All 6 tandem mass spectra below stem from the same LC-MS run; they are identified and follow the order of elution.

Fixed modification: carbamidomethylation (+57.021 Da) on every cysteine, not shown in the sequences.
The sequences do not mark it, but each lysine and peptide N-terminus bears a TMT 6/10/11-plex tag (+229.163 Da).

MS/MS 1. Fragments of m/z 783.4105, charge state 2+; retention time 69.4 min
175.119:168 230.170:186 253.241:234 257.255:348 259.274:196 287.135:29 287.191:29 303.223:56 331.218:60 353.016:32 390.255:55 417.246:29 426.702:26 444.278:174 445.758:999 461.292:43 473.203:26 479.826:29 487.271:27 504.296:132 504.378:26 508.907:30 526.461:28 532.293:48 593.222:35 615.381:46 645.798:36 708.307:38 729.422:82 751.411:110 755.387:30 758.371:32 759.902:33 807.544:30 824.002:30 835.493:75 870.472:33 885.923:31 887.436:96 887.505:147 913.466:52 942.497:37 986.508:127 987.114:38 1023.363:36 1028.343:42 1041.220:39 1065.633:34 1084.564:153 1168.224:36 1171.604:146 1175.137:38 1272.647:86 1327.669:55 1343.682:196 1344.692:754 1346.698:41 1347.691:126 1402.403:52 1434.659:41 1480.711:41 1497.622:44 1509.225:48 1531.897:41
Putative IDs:
- TSNM[+15.9949]GTNVVLER (90%)
Modified residues: oxidation on M4
Error: -1.1 ppm
Residues the ladder does not order: S2-N3, G5-T6, L10-E11
Peak identities: 175.119 [y1], 230.170 [tag ion], 287.135 [y2-NH3], 303.223 [a1], 331.218 [b1], 390.255 [a2], 417.246 [y3], 504.296 [a3], 532.293 [b3], 615.381 [y5], 729.422 [y6], 751.411 [p-CH4SO++], 870.472 [y8-NH3], 887.505 [y8], 986.508 [b8-CH4SO], 1171.604 [y11-CH4SO]

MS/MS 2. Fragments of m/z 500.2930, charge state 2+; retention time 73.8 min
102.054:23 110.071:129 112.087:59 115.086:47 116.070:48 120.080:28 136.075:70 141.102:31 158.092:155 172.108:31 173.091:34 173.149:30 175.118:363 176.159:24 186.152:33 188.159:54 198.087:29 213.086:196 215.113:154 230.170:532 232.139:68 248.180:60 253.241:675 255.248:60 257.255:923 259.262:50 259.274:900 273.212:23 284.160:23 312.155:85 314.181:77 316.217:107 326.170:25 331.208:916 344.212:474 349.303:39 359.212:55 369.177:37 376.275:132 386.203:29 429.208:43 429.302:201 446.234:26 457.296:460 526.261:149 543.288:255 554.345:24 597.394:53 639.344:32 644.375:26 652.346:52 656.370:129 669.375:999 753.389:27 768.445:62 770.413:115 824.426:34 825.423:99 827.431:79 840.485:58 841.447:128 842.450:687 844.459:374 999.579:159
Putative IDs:
- NLPDVGR (99%)
Modified residues: only the fixed ones
Error: +0.3 ppm
Residues the ladder does not order: none
Peak identities: 112.087 [Imm-R-NH3], 158.092 [y1-NH3], 175.118 [y1], 213.086 [internal PD], 215.113 [y2-NH3], 230.170 [tag ion], 232.139 [y2], 312.155 [internal PDV], 314.181 [y3-NH3], 316.217 [a1], 326.170 [internal LPD], 331.208 [y3], 344.212 [b1], 369.177 [internal PDVG], 429.208 [y4-NH3], 429.302 [a2], 446.234 [y4], 457.296 [b2], 526.261 [y5-NH3], 543.288 [y5], 554.345 [b3], 639.344 [y6-NH3], 652.346 [b4-NH3], 656.370 [y6], 669.375 [b4], 768.445 [b5], 999.579 [p]

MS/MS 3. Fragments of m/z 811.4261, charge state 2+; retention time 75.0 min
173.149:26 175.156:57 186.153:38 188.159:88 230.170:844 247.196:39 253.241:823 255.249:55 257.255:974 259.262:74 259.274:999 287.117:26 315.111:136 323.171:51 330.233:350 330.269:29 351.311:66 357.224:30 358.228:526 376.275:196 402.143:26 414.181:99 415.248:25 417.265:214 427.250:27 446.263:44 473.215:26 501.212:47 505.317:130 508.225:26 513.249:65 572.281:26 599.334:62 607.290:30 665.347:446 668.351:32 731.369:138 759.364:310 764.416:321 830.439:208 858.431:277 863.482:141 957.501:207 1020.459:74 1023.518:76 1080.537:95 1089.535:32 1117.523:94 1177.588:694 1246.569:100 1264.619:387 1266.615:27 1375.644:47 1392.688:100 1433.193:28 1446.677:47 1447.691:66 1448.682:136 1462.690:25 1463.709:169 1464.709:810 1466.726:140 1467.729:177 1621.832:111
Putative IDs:
- QSPGCVVCEK (99%)
Modified residues: only the fixed ones
Error: +0.4 ppm
Residues the ladder does not order: none
Peak identities: 230.170 [tag ion], 315.111 [internal PGC], 330.233 [a1], 358.228 [b1], 376.275 [y1], 402.143 [internal SPGC], 414.181 [internal PGCV], 417.265 [a2], 427.250 [b2-H2O], 505.317 [y2], 513.249 [internal PGCVV], 599.334 [b4], 665.347 [y3], 731.369 [a5], 759.364 [b5], 764.416 [y4], 830.439 [a6], 858.431 [b6], 863.482 [y5], 957.501 [b7], 1023.518 [y6], 1080.537 [y7], 1089.535 [a8], 1117.523 [b8], 1177.588 [y8], 1246.569 [b9], 1264.619 [y9], 1621.832 [p]

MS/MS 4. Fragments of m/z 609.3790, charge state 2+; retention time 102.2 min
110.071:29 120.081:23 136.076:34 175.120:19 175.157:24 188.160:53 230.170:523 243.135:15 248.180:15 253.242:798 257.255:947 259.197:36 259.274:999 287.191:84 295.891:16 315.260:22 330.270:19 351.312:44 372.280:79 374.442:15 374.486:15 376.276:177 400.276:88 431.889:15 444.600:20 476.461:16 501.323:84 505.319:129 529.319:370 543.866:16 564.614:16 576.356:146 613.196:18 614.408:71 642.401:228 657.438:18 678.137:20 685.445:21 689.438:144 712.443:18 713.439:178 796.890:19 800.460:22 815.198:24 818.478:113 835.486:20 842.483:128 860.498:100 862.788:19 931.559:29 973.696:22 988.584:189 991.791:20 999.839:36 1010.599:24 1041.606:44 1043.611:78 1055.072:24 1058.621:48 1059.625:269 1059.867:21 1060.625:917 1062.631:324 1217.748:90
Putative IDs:
- GLELAEK (99%)
Modified residues: only the fixed ones
Error: +0.1 ppm
Residues the ladder does not order: none
Peak identities: 230.170 [tag ion], 259.197 [a1], 287.191 [b1], 372.280 [a2], 376.276 [y1], 400.276 [b2], 501.323 [a3], 505.319 [y2], 529.319 [b3], 576.356 [y3], 614.408 [a4], 642.401 [b4], 685.445 [a5], 689.438 [y4], 713.439 [b5], 818.478 [y5], 842.483 [b6], 931.559 [y6], 1217.748 [p]

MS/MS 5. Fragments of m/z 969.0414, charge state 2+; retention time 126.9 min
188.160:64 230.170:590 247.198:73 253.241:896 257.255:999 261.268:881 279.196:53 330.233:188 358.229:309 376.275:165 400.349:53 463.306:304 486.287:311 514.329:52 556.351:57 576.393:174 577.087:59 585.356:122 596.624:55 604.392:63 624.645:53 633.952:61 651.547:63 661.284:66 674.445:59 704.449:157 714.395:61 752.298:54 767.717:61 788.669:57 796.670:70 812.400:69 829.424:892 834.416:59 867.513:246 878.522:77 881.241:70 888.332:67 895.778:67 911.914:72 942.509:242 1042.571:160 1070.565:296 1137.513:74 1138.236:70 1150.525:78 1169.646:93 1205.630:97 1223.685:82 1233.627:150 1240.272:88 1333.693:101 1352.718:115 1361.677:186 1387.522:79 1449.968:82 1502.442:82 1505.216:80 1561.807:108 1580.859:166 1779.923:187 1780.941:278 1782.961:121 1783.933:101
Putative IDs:
- QQVEDLQYQLSK (99%)
Modified residues: only the fixed ones
Error: +0.6 ppm
Residues the ladder does not order: none
Peak identities: 230.170 [tag ion], 330.233 [a1], 358.229 [b1], 376.275 [y1], 463.306 [y2], 486.287 [b2], 576.393 [y3], 585.356 [b3], 704.449 [y4], 714.395 [b4], 812.400 [b5-NH3], 829.424 [b5], 867.513 [y5], 942.509 [b6], 1042.571 [a7], 1070.565 [b7], 1205.630 [a8], 1223.685 [y8], 1233.627 [b8], 1333.693 [a9], 1352.718 [y9], 1361.677 [b9], 1561.807 [b11]

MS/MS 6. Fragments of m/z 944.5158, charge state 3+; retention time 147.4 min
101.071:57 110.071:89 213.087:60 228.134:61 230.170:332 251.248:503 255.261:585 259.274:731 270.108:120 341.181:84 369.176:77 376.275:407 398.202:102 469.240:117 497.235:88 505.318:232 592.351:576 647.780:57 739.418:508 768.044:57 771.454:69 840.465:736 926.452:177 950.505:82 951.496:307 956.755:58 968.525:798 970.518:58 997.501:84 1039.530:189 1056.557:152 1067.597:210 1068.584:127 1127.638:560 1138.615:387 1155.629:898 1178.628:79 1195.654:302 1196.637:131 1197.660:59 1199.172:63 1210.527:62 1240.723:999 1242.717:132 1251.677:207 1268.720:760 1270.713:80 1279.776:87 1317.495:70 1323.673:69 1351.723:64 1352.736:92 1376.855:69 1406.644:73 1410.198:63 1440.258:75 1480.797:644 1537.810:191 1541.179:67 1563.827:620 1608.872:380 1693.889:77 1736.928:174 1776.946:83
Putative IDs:
- GNQREELVIPDGVGAVQTFSEK (99%)
Modified residues: only the fixed ones
Error: +0.9 ppm
Residues the ladder does not order: G1-L7, P10-D11
Peak identities: 101.071 [Imm-Q], 213.087 [internal PD], 228.134 [internal VQ], 230.170 [tag ion], 270.108 [internal PDG], 369.176 [internal PDGV], 376.275 [y1], 497.235 [internal PDGVGA], 505.318 [y2], 592.351 [y3], 739.418 [y4], 840.465 [y5], 926.452 [b6-NH3], 950.505 [y6-H2O], 951.496 [y6-NH3], 968.525 [y6], 1039.530 [b7-NH3], 1056.557 [b7], 1067.597 [y7], 1127.638 [a8], 1138.615 [y8], 1155.629 [b8], 1178.628 [y9-NH3], 1195.654 [y9], 1240.723 [a9], 1251.677 [b9-NH3], 1268.720 [b9], 1351.723 [y11], 1352.736 [y11 iso1], 1480.797 [b11], 1537.810 [b12], 1563.827 [y13], 1693.889 [b14]

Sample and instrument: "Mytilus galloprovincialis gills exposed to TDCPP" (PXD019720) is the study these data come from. Organism(s): Mytilus galloprovincialis. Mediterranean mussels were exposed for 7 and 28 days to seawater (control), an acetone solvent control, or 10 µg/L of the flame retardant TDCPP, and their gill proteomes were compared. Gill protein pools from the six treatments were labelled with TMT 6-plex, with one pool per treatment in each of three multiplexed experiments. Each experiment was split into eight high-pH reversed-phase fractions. Conditions of this sample: run type: fraction series; material: gills; mixed conditions: control, solvent control (acetone) and TDCPP 10 µg/L at 7 and 28 days; extract: high pH reversed-phase peptide fraction; fraction: fraction 4. Protein cleavage by trypsin. Tandem mass spectra were obtained on LTQ Orbitrap Elite.